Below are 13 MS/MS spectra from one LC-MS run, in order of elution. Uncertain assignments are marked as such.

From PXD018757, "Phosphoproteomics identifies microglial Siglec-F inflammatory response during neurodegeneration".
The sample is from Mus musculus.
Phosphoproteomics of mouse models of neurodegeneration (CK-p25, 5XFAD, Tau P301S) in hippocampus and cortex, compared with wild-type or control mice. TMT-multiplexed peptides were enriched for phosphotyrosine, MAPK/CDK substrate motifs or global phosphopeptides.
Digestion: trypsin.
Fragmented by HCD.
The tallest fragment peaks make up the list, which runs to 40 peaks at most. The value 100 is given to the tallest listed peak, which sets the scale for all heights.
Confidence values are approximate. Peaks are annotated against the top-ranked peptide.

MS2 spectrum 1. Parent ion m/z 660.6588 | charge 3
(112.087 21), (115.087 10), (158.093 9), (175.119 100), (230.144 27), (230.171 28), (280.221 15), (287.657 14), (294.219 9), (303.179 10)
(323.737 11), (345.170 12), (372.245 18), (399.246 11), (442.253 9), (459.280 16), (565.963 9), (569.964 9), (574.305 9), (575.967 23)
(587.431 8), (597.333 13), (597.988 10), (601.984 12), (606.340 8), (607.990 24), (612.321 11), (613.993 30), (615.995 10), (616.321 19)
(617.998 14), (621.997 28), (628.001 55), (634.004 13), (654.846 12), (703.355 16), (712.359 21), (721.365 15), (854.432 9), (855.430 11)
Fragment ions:
  175.119 y1
  459.280 y4
  230.144 y4++
  574.305 y5
  287.657 y5++
  345.170 y6++
  587.431 b1
  294.219 b1++
  158.093 y1-NH3
  442.253 y4-NH3
  372.245 b3-H3PO4++
  597.333 b7-H3PO4++
  654.846 b8-H3PO4++
  712.359 b9-H3PO4++
  628.001 precursor-H3PO4+++
  112.087 immonium R-NH3
  230.171 whole tag
Candidate: (+229.16)-K(+229.16)SS(+79.97)TSFDDDAGRR (0.55); (+229.16)-K(+229.16)S(+79.97)STSFDDDAGRR (0.30); (+229.16)-K(+229.16)SSTS(+79.97)FDDDAGRR (0.05)
Too few site-determining ions to place the modification firmly.
Species: Mus musculus

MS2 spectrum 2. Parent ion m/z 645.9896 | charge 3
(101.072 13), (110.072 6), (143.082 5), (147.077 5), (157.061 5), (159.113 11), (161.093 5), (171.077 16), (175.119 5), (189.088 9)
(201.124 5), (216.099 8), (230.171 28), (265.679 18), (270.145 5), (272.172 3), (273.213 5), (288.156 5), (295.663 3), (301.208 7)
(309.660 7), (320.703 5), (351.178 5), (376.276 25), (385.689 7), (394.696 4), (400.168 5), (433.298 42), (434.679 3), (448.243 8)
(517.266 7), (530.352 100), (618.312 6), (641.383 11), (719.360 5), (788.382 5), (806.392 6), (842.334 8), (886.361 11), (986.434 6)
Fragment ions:
  376.276 y1
  433.298 y2
  530.352 y3
  265.679 y3++
  301.208 b1
  448.243 b2
  641.383 y4-NH3
  517.266 b3-H3PO4
  618.312 b4-H3PO4
  719.360 b5-H3PO4
  806.392 b6-H3PO4
  886.361 b6-H2O
  273.213 a1
  161.093 int. TS-CO
  171.077 int. TS-H2O
  189.088 int. TS
  201.124 int. VT
  216.099 int. SQ
  270.145 int. TSV-H2O
  288.156 int. TSV
  101.072 immonium Q
  230.171 whole tag
Candidate: (+229.16)-AM(+15.99)S(+79.97)TTSVTSSQPGK(+229.16) (0.80); (+229.16)-AM(+15.99)ST(+79.97)TSVTSSQPGK(+229.16) (0.15)
Too few site-determining ions to place the modification firmly.
Species: Mus musculus

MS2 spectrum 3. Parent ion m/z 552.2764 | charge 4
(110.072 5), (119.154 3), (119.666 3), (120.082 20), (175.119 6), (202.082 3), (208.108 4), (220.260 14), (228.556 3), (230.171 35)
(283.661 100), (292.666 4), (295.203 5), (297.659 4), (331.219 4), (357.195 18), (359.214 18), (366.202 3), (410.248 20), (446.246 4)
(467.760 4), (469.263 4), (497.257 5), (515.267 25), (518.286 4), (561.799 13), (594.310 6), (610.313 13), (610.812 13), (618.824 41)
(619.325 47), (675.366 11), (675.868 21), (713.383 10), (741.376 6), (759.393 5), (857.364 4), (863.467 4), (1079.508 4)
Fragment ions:
  175.119 y1
  295.203 y3++
  410.248 y5++
  467.760 y6++
  518.286 y7++
  561.799 y8++
  618.824 y9++
  675.366 y10++
  359.214 b1
  446.246 b2
  857.364 b5
  610.313 y9-NH3++
  515.267 b3-H3PO4
  759.393 b5-H3PO4
  331.219 a1
  120.082 immonium F
  230.171 whole tag
  610.812 y9-NH3++ isotope
  619.325 y9++ isotope
Candidate: (+229.16)-ESS(+79.97)PFINSTDTEK(+229.16)GR (0.98)
Share of listed intensity explained: 56%
Cleavages seen: 10 of 14
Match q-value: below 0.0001
Species: Mus musculus
Residues whose order the peaks leave open: S3-F5, T11-E12, K13-G14

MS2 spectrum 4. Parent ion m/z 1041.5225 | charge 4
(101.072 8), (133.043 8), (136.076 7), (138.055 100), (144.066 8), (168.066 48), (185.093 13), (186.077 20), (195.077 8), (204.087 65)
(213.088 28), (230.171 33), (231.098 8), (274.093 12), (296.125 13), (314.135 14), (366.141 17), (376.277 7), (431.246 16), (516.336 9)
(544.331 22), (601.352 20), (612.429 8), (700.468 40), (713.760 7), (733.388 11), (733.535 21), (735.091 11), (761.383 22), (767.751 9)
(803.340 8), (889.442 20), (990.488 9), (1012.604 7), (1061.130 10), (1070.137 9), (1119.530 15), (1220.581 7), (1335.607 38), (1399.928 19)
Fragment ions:
  376.277 y1
  733.535 y2
  1399.928 y6
  700.468 y6++
  431.246 b3
  544.331 b4
  601.352 b5
  761.383 b6
  889.442 b7
  990.488 b8
  1119.530 b9
  1220.581 b10
  1335.607 b11
  516.336 a4
  733.388 a6
  296.125 int. TDP-H2O
  314.135 int. TDP
  101.072 immonium Q
  133.043 immonium C(cam)
  136.076 immonium Y
  230.171 whole tag
Candidate: (+229.16)-GGSLGC(+57.02)QTETDPDTQS(+79.97)PPYM(+15.99)GATSPPK(+229.16)DK(+229.16)K(+229.16) (0.40); (+229.16)-GGSLGC(+57.02)QTETDPDTQSPPYM(+15.99)GATS(+79.97)PPK(+229.16)DK(+229.16)K(+229.16) (0.35); (+229.16)-GGSLGC(+57.02)QTETDPDT(+79.97)QSPPYM(+15.99)GATSPPK(+229.16)DK(+229.16)K(+229.16) (0.05)
Too few site-determining ions to place the modification firmly.

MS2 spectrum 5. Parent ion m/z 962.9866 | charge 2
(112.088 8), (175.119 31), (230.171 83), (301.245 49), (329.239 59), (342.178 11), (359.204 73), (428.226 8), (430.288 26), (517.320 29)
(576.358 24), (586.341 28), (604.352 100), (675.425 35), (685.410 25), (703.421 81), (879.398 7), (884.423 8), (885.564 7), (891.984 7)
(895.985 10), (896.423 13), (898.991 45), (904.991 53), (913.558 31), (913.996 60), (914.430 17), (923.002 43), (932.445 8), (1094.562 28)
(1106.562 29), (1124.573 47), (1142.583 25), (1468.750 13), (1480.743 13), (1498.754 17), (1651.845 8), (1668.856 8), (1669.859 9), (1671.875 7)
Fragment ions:
  175.119 y1
  359.204 y3
  329.239 b1
  430.288 b2
  517.320 b3
  604.352 b4
  703.421 b5
  913.558 b7
  342.178 y3-NH3
  428.226 y4-H3PO4
  914.430 y10-H3PO4
  1124.573 y12-H3PO4
  1498.754 y16-H3PO4
  586.341 b4-H2O
  685.410 b5-H2O
  301.245 a1
  576.358 a4
  675.425 a5
  885.564 a7
  913.996 precursor-H3PO4++
  112.088 immonium R-NH3
  230.171 whole tag
Candidate: (+229.16)-VTSSVPLPSGGTSS(+79.97)PSR (0.90)
Share of listed intensity explained: 72%
Cleavages seen: 8 of 16
Species: Mus musculus
Residues whose order the peaks leave open: P6-L7, P8-S14, P15-S16

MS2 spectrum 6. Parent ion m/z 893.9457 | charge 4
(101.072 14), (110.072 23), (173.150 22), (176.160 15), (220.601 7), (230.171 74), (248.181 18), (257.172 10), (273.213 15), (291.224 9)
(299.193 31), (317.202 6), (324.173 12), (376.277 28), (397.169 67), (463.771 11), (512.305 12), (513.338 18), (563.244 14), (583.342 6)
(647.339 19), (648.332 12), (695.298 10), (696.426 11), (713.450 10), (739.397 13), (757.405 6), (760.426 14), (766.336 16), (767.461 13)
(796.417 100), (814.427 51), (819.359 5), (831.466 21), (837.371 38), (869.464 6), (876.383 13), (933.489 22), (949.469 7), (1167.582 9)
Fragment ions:
  376.277 y1
  513.338 y2
  257.172 y2++
  713.450 y4
  647.339 b4
  760.426 b5
  831.466 b6
  696.426 y4-NH3
  512.305 b3-CH4SO
  583.342 b4-CH4SO
  767.461 b6-CH4SO
  814.427 b6-NH3
  869.464 precursor-H3PO4++++
  101.072 immonium Q
  110.072 immonium H
  230.171 whole tag
Candidate: (+229.16)-M(+15.99)AQALALQAGS(+79.97)PEDGAPPRGSESTPDSLHK(+229.16) (0.25); (+229.16)-M(+15.99)AQALALQAGSPEDGAPPRGSEST(+79.97)PDSLHK(+229.16) (0.10); (+229.16)-M(+15.99)AQALALQAGSPEDGAPPRGSES(+79.97)TPDSLHK(+229.16) (0.10); (+229.16)-M(+15.99)AQALALQAGSPEDGAPPRGS(+79.97)ESTPDSLHK(+229.16) (0.10)
Too few site-determining ions to place the modification firmly.

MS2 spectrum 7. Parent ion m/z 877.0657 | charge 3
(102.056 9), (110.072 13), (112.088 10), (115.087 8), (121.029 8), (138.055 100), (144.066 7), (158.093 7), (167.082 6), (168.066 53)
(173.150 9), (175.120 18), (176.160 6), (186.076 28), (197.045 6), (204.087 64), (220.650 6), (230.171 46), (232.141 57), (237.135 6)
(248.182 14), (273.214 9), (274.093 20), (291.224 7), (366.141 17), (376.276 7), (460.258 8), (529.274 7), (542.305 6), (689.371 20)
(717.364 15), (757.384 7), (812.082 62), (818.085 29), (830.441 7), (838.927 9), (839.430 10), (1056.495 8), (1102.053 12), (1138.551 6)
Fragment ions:
  175.120 y1
  232.141 y2
  460.258 b2
  717.364 b4
  830.441 b5
  542.305 b7++
  158.093 y1-NH3
  529.274 y5-H3PO4
  757.384 y7-H3PO4
  1056.495 y10-H3PO4
  689.371 b10-H3PO4++
  838.927 b13-H3PO4++
  102.056 immonium E
  112.088 immonium R-NH3
  230.171 whole tag
  839.430 b13-H3PO4++ isotope
Candidate: (+229.16)-TEQELPRPQS(+79.97)PSDLDS(+79.97)LDGR (0.90)
Share of listed intensity explained: 33%
Cleavages seen: 6 of 19
Species: Mus musculus
Residues whose order the peaks leave open: T1-E2, Q3-E4, P6-R7, P8-D18

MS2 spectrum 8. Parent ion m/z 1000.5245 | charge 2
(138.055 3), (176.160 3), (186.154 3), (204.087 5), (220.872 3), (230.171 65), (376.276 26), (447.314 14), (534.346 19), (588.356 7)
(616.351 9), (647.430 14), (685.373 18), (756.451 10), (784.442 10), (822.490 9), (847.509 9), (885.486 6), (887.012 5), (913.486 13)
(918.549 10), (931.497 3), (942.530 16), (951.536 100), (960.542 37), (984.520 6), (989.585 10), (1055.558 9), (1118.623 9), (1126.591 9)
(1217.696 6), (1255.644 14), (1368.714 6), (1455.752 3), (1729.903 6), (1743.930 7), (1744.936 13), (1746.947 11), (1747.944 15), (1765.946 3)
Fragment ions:
  376.276 y1
  447.314 y2
  534.346 y3
  647.430 y4
  847.509 y6
  918.549 y7
  989.585 y8
  1118.623 y9
  1217.696 y10
  616.351 b3
  822.490 y12-H3PO4++
  887.012 y13-H3PO4++
  685.373 b4-H3PO4
  784.442 b5-H3PO4
  913.486 b6-H3PO4
  984.520 b7-H3PO4
  1055.558 b8-H3PO4
  1126.591 b9-H3PO4
  1255.644 b10-H3PO4
  1368.714 b11-H3PO4
  1455.752 b12-H3PO4
  588.356 a3
  951.536 precursor-H3PO4++
  230.171 whole tag
Candidate: (+42.01)-SEK(+229.16)S(+79.97)VEAAAELSAK(+229.16) (0.99)
Share of listed intensity explained: 73%
Cleavages seen: 10 of 13
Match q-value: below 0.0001
Species: Mus musculus
Residues whose order the peaks leave open: S1-K3, A9-E10

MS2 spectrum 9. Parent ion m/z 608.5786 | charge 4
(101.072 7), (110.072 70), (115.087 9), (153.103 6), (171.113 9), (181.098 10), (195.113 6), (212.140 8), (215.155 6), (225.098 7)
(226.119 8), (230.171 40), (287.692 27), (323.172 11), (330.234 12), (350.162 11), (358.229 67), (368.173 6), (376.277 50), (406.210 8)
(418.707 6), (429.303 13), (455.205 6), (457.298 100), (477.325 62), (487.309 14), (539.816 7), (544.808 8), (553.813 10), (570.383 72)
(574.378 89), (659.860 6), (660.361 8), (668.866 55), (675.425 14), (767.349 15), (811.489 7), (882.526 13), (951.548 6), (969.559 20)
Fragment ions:
  376.277 y1
  477.325 y2
  574.378 y3
  287.692 y3++
  675.425 y4
  358.229 b1
  457.298 b2
  570.383 b3
  811.489 b6
  882.526 b7
  969.559 b8
  553.813 b9++
  951.548 b8-H2O
  544.808 b9-H2O++
  668.866 b11-H3PO4++
  330.234 a1
  429.303 a2
  195.113 int. PP
  225.098 int. SH
  226.119 int. PQ
  323.172 int. PPQ
  101.072 immonium Q
  110.072 immonium H
  230.171 whole tag
Candidate: (+229.16)-QVLPSGASHFT(+79.97)PPQTPTK(+229.16) (0.98)
Share of listed intensity explained: 85%
Cleavages seen: 11 of 17
Species: Mus musculus
Residues whose order the peaks leave open: P4-G6, F10-Q14

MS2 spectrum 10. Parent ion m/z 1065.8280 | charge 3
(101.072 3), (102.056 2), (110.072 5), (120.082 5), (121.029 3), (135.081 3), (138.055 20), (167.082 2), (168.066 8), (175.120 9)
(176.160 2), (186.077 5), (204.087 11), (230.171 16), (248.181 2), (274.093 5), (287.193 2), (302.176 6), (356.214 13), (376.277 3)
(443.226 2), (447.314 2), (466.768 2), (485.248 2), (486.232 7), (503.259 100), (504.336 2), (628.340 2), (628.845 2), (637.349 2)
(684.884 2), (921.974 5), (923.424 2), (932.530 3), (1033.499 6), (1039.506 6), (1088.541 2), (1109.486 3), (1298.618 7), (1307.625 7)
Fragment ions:
  175.120 y1
  503.259 y5
  923.424 y9
  1109.486 y11
  287.193 b1
  485.248 y5-H2O
  486.232 y5-NH3
  356.214 b2-H3PO4
  932.530 b7-H3PO4
  466.768 b7-H3PO4++
  628.340 b10-H3PO4++
  684.884 b11-H3PO4++
  101.072 immonium Q
  102.056 immonium E
  110.072 immonium H
  120.082 immonium F
  230.171 whole tag
  628.845 b10-H3PO4++ isotope
Candidate: (+229.16)-GS(+79.97)PVRHSPPELSQEEFGESFADPGSSR (0.80); (+229.16)-GSPVRHS(+79.97)PPELSQEEFGESFADPGSSR (0.10)
Too few site-determining ions to place the modification firmly.
Species: Mus musculus

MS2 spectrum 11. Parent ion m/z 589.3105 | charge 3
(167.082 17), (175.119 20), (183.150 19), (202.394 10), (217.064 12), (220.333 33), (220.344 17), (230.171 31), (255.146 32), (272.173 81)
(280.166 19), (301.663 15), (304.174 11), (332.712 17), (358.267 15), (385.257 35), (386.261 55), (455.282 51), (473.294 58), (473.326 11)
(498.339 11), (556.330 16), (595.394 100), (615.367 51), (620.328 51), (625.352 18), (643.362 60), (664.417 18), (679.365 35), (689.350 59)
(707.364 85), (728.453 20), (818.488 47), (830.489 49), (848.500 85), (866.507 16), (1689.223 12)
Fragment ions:
  175.119 y1
  272.173 y2
  385.257 y3
  498.339 y4
  595.394 y5
  386.261 b2
  473.294 b3
  620.328 b4
  707.364 b5
  255.146 y2-NH3
  664.417 y6-H3PO4
  332.712 y6-H3PO4++
  848.500 y8-H3PO4
  455.282 b3-H2O
  556.330 b4-CH4SO
  643.362 b5-CH4SO
  689.350 b5-H2O
  358.267 a2
  679.365 a5
  230.171 whole tag
Candidate: (+229.16)-GVSM(+15.99)SLPSS(+79.97)PLLPR (0.95)
Share of listed intensity explained: 71%
Cleavages seen: 9 of 13
Species: Mus musculus
Residues whose order the peaks leave open: G1-V2, L6-S9

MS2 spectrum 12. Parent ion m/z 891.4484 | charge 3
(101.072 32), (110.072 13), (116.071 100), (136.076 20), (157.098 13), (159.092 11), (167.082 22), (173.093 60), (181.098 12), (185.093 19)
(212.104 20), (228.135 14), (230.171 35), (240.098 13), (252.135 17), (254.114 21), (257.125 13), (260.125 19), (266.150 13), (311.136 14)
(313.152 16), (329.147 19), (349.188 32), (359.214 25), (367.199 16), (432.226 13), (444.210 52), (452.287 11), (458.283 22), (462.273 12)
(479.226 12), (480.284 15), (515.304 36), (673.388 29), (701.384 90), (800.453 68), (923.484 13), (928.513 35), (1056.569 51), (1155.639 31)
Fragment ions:
  116.071 y1
  173.093 y2
  260.125 y3
  444.210 y5
  923.484 y10
  359.214 b1
  458.283 b2
  515.304 b3
  701.384 b4
  800.453 b5
  928.513 b6
  1056.569 b7
  1155.639 b8
  329.147 y4-H2O
  673.388 a4
  157.098 int. VG
  167.082 int. PS-H2O
  185.093 int. PS
  212.104 int. PN
  228.135 int. VQ
  257.125 int. QQ
  266.150 int. PPA
  313.152 int. PNT
  367.199 int. PPAT
  480.284 int. PPATL
  101.072 immonium Q
  159.092 immonium W
  230.171 whole tag
Candidate: (+229.16)-EVGWVQQVPNTTT(+79.97)PPATLPSSGP (0.65); (+229.16)-EVGWVQQVPNT(+79.97)TTPPATLPSSGP (0.20); (+229.16)-EVGWVQQVPNTT(+79.97)TPPATLPSSGP (0.15)
Too few site-determining ions to place the modification firmly.
Species: Mus musculus

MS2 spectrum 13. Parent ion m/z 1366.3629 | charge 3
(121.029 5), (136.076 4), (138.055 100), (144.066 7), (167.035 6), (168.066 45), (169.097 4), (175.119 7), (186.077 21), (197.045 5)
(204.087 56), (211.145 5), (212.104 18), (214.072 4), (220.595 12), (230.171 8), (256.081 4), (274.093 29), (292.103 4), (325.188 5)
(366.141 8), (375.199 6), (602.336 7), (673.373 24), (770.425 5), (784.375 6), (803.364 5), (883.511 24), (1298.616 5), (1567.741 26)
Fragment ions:
  175.119 y1
  375.199 y3
  803.364 y7
  1298.616 y14
  1567.741 y17
  784.375 y17++
  602.336 b4
  673.373 b5
  770.425 b6
  883.511 b7
  325.188 int. LPN
  136.076 immonium Y
  230.171 whole tag
Candidate: (+229.16)-EGSVAPLPLYTS(+79.97)PSLPNITLGLPATGPAAGAAGQQDAER (0.30); (+229.16)-EGSVAPLPLY(+79.97)TSPSLPNITLGLPATGPAAGAAGQQDAER (0.10); (+229.16)-EGSVAPLPLYTSPS(+79.97)LPNITLGLPATGPAAGAAGQQDAER (0.05)
Too few site-determining ions to place the modification firmly.